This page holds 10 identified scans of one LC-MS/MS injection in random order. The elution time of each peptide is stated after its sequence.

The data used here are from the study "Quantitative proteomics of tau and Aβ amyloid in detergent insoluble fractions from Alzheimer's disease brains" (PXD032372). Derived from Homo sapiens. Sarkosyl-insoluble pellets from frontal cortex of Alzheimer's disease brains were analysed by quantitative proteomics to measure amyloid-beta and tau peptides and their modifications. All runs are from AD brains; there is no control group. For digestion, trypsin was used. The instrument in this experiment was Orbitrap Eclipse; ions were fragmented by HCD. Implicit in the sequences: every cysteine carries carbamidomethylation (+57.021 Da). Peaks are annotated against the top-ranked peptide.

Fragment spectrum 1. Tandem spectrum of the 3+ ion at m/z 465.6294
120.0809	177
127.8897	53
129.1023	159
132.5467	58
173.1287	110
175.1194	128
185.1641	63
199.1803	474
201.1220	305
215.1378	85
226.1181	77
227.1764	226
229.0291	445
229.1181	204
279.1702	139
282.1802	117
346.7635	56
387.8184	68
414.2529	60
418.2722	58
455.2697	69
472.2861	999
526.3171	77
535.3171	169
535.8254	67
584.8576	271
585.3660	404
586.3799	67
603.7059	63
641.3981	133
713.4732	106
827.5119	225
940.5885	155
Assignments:
* 175.1194 = y(1) +R
* 472.2861 = y(4) +PTV
* 585.3660 = y(5) +I
* 713.4732 = y(6) +K
* 827.5119 = y(7) +N
* 414.2529 = y(7)++
* 940.5885 = y(8) +L
* 535.3171 = y(9)++ +E
* 584.8576 = y(10)++ +V
* 641.3981 = y(11)++ +L
* 227.1764 = b(2) +LL
* 455.2697 = y(4)-NH3
* 526.3171 = y(9)-H2O++
* 199.1803 = a(2)
* 173.1287 = int(TV-CO)
* 201.1220 = int(TV)
* 229.1181 = int(VE)
Best candidate: LLVELNKIPTVR, probability 99%
tR = 73.0 min

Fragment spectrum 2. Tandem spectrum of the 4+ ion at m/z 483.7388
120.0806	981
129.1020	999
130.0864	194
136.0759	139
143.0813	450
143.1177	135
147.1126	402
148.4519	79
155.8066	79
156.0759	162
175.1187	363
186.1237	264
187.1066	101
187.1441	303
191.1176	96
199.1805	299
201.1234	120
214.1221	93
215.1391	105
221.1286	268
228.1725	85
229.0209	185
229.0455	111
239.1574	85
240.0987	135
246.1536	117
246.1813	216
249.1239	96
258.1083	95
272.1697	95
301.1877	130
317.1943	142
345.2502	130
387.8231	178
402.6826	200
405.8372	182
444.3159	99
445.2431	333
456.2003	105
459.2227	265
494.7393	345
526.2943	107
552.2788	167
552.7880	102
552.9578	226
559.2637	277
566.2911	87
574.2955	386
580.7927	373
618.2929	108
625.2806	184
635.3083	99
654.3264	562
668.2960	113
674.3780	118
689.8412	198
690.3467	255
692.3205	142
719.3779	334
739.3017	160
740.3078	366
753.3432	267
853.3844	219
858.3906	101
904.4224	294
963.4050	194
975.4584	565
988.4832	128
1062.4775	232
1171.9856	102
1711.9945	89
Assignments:
* 175.1187 = y(1) +R
* 246.1536 = y(2) +A
* 317.1943 = y(3) +A
* 445.2431 = y(4) +Q
* 574.2955 = y(5) +E
* 214.1221 = b(2) +VN
* 402.6826 = b(7)++
* 459.2227 = b(8)++ +L
* 988.4832 = b(9) +A
* 494.7393 = b(9)++
* 559.2637 = b(10)++ +E
* 186.1237 = a(2)
Best candidate: VNHVHGCLAELQEQAAR, probability 90%
Likely also present: AAFGKADDDDVVVK, 3+, precursor 483.91. Ions: b(2) 143.0813, y(1) 147.1126, y(2) 246.1813, y(3) 345.2502, y(4) 444.3159, y(8) 904.4224, y(9) 975.4584
tR = 40.3 min

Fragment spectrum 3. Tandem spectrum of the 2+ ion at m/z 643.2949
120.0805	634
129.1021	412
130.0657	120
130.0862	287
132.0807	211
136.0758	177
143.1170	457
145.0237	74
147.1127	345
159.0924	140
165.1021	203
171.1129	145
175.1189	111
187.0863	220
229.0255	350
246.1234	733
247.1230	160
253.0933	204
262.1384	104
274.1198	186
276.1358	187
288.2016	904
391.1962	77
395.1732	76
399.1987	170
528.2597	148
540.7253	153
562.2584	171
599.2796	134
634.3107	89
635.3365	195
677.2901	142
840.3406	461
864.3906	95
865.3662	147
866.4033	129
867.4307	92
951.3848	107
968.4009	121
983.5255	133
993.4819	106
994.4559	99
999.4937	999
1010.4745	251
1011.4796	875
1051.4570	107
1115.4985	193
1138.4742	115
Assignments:
* 147.1127 = y(1) +K
* 262.1384 = y(2) +D
* 399.1987 = y(3) +H
* 562.2584 = y(4) +Y
* 677.2901 = y(5) +D
* 840.3406 = y(6) +Y
* 968.4009 = y(7) +Q
* 1115.4985 = y(8) +F
* 171.1129 = b(2) +GI
* 129.1021 = y(1)-H2O
* 130.0862 = y(1)-NH3
* 951.3848 = y(7)-NH3
* 143.1170 = a(2)
* 120.0805 = Imm-F
* 136.0758 = Imm-Y
Best candidate: GIFQYDYHDK, probability 99%
tR = 49.7 min

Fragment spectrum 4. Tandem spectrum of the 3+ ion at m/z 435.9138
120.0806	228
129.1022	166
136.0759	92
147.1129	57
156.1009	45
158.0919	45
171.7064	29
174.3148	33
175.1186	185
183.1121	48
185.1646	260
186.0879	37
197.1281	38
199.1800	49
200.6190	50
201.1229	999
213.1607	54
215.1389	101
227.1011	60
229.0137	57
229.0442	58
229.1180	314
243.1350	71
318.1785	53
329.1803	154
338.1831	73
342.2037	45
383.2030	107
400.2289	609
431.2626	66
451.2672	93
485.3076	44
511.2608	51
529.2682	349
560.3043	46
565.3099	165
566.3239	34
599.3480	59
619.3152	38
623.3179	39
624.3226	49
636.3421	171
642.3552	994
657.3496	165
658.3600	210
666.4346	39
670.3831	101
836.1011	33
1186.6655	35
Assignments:
* 175.1186 = y(1) +R
* 338.1831 = y(2) +Y
* 451.2672 = y(3) +L
* 565.3099 = y(4) +N
* 636.3421 = y(5) +A
* 485.3076 = b(5)
* 599.3480 = b(7) +GG
* 670.3831 = b(8) +A
* 158.0919 = y(1)-NH3
* 619.3152 = y(5)-NH3
* 136.0759 = Imm-Y
Best candidate: KVSGIGGAANLYR, probability 99%
tR = 40.6 min

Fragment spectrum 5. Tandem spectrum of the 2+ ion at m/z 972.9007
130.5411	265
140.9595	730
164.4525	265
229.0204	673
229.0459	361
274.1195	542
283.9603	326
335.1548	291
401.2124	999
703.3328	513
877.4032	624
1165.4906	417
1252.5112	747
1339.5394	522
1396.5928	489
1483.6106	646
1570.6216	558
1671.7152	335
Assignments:
* 401.2124 = y(3) +PER
* 703.3328 = y(6) +SSQ
* 877.4032 = y(8) +SS
* 1165.4906 = y(10) +CQ
* 1252.5112 = y(11) +S
* 1339.5394 = y(12) +S
* 1396.5928 = y(13) +G
* 1483.6106 = y(14) +S
* 1570.6216 = y(15) +S
* 1671.7152 = y(16) +T
* 274.1195 = b(2) +SW
Best candidate: SWTSSGSSCQSSSSQPER, probability 99%
tR = 27.5 min

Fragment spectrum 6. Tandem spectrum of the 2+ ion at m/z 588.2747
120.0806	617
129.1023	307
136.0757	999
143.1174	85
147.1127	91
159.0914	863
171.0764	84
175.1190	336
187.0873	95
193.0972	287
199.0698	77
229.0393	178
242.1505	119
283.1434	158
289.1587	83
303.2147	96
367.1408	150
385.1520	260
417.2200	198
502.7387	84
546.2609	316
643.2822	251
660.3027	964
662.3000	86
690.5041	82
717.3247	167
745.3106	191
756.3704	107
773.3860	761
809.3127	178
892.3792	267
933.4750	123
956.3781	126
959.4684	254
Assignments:
* 175.1190 = y(1) +R
* 417.2200 = y(3) +NQ
* 546.2609 = y(4) +E
* 660.3027 = y(5) +N
* 773.3860 = y(6) +L
* 959.4684 = y(7) +W
* 643.2822 = y(5)-NH3
* 756.3704 = y(6)-NH3
* 199.0698 = b(2)-H2O
* 385.1520 = b(3)-H2O
* 159.0914 = Imm-W
Best candidate: ESWLNENQR, probability 99%
tR = 42.2 min

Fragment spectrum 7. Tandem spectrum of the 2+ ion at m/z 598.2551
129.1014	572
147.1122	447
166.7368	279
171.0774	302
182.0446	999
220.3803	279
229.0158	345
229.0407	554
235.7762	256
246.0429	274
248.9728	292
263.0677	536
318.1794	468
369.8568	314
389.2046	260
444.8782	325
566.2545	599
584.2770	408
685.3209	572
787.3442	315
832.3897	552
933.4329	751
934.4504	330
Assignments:
* 147.1122 = y(1) +K
* 318.1794 = y(3) +GN
* 584.2770 = y(5) +HE
* 685.3209 = y(6) +T
* 832.3897 = y(7) +F
* 933.4329 = y(8) +T
* 263.0677 = b(2) +DM[Oxidation]
* 129.1014 = y(1)-H2O
* 566.2545 = precursor-CH4SO++
Best candidate: DM[Oxidation]TFTHEGNK, probability 99%
tR = 19.9 min

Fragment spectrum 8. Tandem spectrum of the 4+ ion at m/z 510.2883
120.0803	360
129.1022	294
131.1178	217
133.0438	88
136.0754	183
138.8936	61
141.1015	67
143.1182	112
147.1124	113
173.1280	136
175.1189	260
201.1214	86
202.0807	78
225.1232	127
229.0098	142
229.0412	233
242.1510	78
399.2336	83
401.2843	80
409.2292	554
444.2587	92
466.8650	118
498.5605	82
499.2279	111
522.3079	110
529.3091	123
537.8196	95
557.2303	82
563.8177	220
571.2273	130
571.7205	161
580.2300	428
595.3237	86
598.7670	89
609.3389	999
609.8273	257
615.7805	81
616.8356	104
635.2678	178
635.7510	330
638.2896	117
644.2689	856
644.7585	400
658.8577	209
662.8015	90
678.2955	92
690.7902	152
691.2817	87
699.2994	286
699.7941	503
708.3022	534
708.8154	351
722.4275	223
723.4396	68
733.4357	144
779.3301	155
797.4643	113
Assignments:
* 175.1189 = y(1) +R
* 409.2292 = y(3) +PH
* 522.3079 = y(4) +L
* 609.3389 = y(5) +S
* 722.4275 = y(6) +L
* 242.1510 = b(5)++
* 733.4357 = b(7) +LH
* 444.2587 = b(9)++ +PG
* 529.3091 = b(11)++ +LG
* 658.8577 = b(13)++ +CV
* 133.0438 = Imm-C(cam)
Best candidate: KPIGSLHPGLGCVLSLPHR, probability 99%
tR = 62.6 min

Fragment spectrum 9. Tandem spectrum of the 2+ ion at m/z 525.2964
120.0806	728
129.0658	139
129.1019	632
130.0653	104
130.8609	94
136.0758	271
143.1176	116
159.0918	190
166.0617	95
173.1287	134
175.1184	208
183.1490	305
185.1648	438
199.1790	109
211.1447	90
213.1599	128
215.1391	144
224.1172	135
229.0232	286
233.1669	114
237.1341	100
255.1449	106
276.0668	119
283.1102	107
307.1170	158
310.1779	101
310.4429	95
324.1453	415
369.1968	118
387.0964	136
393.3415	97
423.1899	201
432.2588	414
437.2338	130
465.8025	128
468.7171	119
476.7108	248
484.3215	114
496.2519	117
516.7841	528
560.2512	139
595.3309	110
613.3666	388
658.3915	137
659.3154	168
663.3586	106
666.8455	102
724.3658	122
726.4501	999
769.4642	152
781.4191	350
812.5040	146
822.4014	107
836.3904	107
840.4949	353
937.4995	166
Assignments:
* 175.1184 = y(1) +R
* 484.3215 = y(4) +VIP
* 613.3666 = y(5) +E
* 726.4501 = y(6) +L
* 432.2588 = y(7)++ +H
* 324.1453 = b(2) +WH
* 437.2338 = b(3) +L
* 255.1449 = y(2)-NH3
* 516.7841 = precursor-NH3++
* 159.0918 = Imm-W
Best candidate: WHLEVIPR, probability 99%
tR = 61.8 min

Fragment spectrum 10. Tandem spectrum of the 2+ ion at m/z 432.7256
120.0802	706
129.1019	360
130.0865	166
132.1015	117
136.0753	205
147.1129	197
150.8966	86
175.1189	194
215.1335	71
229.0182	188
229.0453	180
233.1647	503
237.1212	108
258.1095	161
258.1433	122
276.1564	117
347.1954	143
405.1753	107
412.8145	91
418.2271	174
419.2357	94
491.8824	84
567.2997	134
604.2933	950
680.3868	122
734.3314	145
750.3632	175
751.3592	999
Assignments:
* 147.1129 = y(1) +K
* 276.1564 = y(2) +E
* 347.1954 = y(3) +A
* 418.2271 = y(4) +A
* 604.2933 = y(6) +GE
* 751.3592 = y(7) +F
* 129.1019 = y(1)-H2O
* 130.0865 = y(1)-NH3
* 258.1433 = y(2)-H2O
* 734.3314 = y(7)-NH3
* 233.1647 = a(2)
* 258.1095 = int(GEA)
* 405.1753 = int(FGEA)
* 120.0802 = Imm-F
Best candidate: IFGEAAEK, probability 99%
tR = 31.2 min